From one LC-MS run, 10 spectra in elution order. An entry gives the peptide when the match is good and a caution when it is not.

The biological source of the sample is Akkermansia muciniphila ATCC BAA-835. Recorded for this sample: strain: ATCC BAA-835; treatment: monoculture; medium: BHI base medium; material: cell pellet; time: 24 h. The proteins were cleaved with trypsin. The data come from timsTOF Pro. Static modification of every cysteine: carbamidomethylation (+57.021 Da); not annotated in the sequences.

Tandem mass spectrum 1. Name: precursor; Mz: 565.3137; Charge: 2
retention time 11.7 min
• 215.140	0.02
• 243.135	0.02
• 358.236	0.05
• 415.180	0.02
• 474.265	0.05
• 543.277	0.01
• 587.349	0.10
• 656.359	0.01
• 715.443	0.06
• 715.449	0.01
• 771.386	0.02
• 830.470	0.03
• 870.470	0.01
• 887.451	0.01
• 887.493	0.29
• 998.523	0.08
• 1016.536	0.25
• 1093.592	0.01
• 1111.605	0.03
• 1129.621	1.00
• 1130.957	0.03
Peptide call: IEGDKLDLAR (99%)
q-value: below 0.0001
Neutral mass: 1128.613 Da
Labelled peaks: 215.140 is a2, 243.135 is b2, 415.180 is b4, 474.265 is y4, 543.277 is b5, 587.349 is y5, 656.359 is b6, 715.449 is y6, 771.386 is b7, 830.470 is y7, 870.470 is y8-NH3, 887.493 is y8, 998.523 is y9-H2O, 1016.536 is y9, 1129.621 is precursor

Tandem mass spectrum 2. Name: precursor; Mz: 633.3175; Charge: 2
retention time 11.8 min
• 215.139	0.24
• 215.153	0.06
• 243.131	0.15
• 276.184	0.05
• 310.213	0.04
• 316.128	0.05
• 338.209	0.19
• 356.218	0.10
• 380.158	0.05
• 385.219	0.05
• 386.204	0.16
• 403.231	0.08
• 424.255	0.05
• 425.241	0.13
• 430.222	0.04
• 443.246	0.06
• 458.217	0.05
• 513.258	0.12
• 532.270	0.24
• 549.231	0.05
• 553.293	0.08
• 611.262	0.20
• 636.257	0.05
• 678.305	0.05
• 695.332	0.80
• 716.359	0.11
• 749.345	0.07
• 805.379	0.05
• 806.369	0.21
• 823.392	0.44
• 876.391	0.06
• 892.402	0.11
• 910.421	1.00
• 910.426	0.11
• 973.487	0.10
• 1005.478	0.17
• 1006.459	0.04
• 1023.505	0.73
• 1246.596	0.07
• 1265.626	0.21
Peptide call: EILSQYEQQK (99%)
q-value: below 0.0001
Neutral mass: 1264.620 Da
Labelled peaks: 215.139 is a2, 243.131 is b2, 338.209 is b3-H2O, 356.218 is b3, 385.219 is y3-H2O, 386.204 is y3-NH3, 403.231 is y3, 425.241 is b4-H2O, 443.246 is b4, 532.270 is y4, 549.231 is int. QYEQ, 553.293 is b5-H2O, 678.305 is y5-NH3, 695.332 is y5, 716.359 is b6-H2O, 805.379 is y6-H2O, 806.369 is y6-NH3, 823.392 is y6, 892.402 is y7-H2O, 910.426 is y7, 1023.505 is y8, 1265.626 is precursor

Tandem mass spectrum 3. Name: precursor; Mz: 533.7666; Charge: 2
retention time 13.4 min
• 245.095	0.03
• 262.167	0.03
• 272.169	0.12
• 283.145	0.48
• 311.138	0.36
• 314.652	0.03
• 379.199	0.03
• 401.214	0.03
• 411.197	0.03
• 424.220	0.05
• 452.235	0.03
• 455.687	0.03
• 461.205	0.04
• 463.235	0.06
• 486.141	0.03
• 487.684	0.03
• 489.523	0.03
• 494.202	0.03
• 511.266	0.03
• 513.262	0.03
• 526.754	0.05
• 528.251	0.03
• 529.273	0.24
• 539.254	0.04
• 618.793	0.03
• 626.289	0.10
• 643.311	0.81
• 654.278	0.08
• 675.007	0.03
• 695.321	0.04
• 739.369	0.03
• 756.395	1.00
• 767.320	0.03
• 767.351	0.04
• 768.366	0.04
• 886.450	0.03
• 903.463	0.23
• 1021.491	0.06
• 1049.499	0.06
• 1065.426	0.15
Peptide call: YFLNQEPR (99%)
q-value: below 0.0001
Neutral mass: 1065.519 Da
Labelled peaks: 272.169 is y2, 283.145 is a2, 311.138 is b2, 401.214 is y3, 424.220 is b3, 452.235 is y7++, 511.266 is y4-H2O, 529.273 is y4, 626.289 is y5-NH3, 643.311 is y5, 739.369 is y6-NH3, 756.395 is y6, 903.463 is y7

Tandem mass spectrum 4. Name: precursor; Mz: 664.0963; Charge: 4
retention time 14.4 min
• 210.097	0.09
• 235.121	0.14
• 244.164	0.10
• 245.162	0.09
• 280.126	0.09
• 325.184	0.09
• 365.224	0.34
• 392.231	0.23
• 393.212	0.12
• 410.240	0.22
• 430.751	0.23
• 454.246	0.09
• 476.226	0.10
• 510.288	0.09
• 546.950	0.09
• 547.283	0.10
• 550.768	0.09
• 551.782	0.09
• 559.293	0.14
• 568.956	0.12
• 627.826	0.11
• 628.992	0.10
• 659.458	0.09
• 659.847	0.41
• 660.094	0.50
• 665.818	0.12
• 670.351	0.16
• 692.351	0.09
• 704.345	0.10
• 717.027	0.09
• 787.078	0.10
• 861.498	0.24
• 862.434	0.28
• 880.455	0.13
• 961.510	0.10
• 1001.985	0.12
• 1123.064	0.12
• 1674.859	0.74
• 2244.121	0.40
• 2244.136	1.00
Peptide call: QPAIPSSAAGVPHTSAYSAPHTPLAPK (60%)
Neutral mass: 2652.356 Da
Labelled peaks: 235.121 is int. PH, 244.164 is y2, 280.126 is b3-NH3, 325.184 is int. AGVP, 392.231 is b4-H2O, 393.212 is b4-NH3, 410.240 is b4, 430.751 is y8++, 659.847 is precursor-NH3++++, 660.094 is precursor-NH3++++ M+1, 670.351 is y13++, 692.351 is b15-H2O++, 862.434 is b10-H2O, 880.455 is b10, 961.510 is b11-H2O, 1674.859 is y16, 2244.136 is y23

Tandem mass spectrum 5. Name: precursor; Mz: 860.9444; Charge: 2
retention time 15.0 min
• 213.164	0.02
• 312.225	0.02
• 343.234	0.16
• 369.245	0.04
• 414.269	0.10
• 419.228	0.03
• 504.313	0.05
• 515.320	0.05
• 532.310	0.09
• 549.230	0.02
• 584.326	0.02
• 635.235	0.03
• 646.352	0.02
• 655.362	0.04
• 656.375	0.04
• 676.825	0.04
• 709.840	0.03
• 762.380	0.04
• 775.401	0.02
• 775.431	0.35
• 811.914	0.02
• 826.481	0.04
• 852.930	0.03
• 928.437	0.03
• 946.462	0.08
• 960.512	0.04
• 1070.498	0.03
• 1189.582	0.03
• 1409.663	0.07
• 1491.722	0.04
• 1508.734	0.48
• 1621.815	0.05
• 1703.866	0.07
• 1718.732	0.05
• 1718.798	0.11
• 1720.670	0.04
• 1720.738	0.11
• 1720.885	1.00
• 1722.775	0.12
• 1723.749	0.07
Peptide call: VIVGYNDGQPYTAPVK (99%)
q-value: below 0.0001
Neutral mass: 1719.874 Da
Labelled peaks: 312.225 is b3, 343.234 is y3, 369.245 is b4, 414.269 is y4, 504.313 is a5, 515.320 is y5, 532.310 is b5, 646.352 is b6, 676.825 is y12++, 775.431 is y7, 928.437 is b9-H2O, 946.462 is b9, 960.512 is y9, 1189.582 is y11, 1409.663 is y13, 1491.722 is y14-NH3, 1508.734 is y14, 1621.815 is y15, 1720.885 is precursor

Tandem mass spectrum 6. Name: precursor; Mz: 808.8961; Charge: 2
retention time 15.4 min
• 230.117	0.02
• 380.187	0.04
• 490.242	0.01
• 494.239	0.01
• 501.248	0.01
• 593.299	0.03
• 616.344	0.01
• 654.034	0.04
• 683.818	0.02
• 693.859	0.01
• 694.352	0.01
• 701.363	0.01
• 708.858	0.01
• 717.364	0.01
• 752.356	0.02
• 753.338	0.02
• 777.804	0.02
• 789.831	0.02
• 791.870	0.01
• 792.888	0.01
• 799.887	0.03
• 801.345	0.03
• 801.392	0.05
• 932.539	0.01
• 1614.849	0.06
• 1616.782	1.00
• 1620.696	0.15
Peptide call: LHEGGVCGTMSLISR (90%)
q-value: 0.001
Neutral mass: 1615.778 Da
Labelled peaks: 380.187 is b3, 494.239 is b5, 593.299 is b6, 683.818 is y13++, 752.356 is y14++, 753.338 is b7, 799.887 is precursor-H2O++, 1616.782 is precursor

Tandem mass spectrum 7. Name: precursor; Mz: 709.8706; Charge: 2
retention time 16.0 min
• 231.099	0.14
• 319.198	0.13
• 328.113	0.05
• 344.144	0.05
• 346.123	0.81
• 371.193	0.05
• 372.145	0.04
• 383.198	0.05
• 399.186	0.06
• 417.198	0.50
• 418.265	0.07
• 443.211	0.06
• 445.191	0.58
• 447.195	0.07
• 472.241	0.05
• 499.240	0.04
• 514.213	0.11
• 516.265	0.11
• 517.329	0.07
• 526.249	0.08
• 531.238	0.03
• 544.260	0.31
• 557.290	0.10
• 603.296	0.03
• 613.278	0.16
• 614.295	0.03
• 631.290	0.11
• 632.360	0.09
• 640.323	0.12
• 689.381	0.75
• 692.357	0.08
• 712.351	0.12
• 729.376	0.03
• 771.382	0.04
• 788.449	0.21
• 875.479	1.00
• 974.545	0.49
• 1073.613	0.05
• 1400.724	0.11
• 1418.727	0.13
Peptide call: TEDVVSVGDVVTAK (99%)
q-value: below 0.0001
Neutral mass: 1417.727 Da
Labelled peaks: 231.099 is b2, 319.198 is y3, 328.113 is b3-H2O, 344.144 is int. EDV, 346.123 is b3, 371.193 is int. VGDV, 417.198 is a4, 418.265 is y4, 443.211 is int. EDVV, 445.191 is b4, 516.265 is a5, 517.329 is y5, 526.249 is b5-H2O, 544.260 is b5, 603.296 is a6, 613.278 is b6-H2O, 631.290 is b6, 632.360 is y6, 689.381 is y7, 712.351 is b7-H2O, 788.449 is y8, 875.479 is y9, 974.545 is y10, 1073.613 is y11, 1418.727 is precursor

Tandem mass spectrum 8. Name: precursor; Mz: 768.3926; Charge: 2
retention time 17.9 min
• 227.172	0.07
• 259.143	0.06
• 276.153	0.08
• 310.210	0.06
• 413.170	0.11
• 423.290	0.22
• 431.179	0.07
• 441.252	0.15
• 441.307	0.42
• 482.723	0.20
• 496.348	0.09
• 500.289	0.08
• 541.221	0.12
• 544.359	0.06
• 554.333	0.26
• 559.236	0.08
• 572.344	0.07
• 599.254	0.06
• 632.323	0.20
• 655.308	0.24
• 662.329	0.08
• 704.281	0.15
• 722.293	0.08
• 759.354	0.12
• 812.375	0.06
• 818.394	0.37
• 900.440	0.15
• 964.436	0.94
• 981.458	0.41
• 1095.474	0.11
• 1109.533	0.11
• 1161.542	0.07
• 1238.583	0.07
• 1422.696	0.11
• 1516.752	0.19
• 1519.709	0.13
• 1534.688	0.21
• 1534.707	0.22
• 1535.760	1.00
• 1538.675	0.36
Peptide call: IILTMPETM(ox)SVER (90%)
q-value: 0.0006
Neutral mass: 1534.771 Da
Labelled peaks: 227.172 is b2, 423.290 is b4-H2O, 441.307 is b4, 482.723 is y8++, 554.333 is b5-H2O, 572.344 is b5, 655.308 is y11++, 900.440 is y8-CH4SO, 964.436 is y8, 1095.474 is y9, 1422.696 is y12

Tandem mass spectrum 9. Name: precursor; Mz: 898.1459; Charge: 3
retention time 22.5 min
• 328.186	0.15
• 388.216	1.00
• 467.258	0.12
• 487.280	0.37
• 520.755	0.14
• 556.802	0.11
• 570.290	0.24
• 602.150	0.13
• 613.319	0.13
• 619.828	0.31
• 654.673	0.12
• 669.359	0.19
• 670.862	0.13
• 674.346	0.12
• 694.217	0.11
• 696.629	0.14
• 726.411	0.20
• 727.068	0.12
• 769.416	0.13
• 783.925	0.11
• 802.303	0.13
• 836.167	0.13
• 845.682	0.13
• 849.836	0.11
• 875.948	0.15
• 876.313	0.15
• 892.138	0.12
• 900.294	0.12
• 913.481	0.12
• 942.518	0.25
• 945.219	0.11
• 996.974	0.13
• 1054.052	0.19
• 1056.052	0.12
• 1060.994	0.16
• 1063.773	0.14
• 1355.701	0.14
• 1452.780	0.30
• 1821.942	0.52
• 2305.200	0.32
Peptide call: VSQVIHDFNVVVIDGGAADLGVVPGSK (90%)
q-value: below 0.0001
Neutral mass: 2691.416 Da
Labelled peaks: 328.186 is int. VID, 388.216 is y4, 487.280 is y5, 520.755 is b9++, 570.290 is b10++, 619.828 is b11++, 669.359 is b12++, 875.948 is b17++, 892.138 is precursor-H2O+++, 942.518 is y10, 1054.052 is b21++, 1355.701 is y15, 1821.942 is b18, 2305.200 is b23

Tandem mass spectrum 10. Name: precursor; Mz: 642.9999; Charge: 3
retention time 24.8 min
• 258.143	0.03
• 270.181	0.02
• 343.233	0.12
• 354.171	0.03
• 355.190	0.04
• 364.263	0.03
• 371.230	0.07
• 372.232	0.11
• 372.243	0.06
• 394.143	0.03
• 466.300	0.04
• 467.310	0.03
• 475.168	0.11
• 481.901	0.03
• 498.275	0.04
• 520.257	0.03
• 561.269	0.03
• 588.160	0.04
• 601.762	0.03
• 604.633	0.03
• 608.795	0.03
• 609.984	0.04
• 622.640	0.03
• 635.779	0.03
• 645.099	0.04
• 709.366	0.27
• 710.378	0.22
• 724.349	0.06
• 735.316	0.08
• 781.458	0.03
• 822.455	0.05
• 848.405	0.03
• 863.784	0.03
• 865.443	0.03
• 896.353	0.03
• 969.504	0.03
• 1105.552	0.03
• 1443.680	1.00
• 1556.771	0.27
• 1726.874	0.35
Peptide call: TVGLLPMMDFIPNHVSR (90%)
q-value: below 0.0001
Neutral mass: 1925.978 Da
Labelled peaks: 258.143 is b3, 270.181 is int. VGL, 343.233 is a4, 355.190 is y6++, 371.230 is b4, 394.143 is int. MDF, 466.300 is b5-H2O, 475.168 is int. PMMD, 498.275 is y4, 709.366 is y6, 735.316 is int. PMMDFI, 822.455 is y7, 1105.552 is b10, 1443.680 is y12, 1556.771 is y13, 1726.874 is y15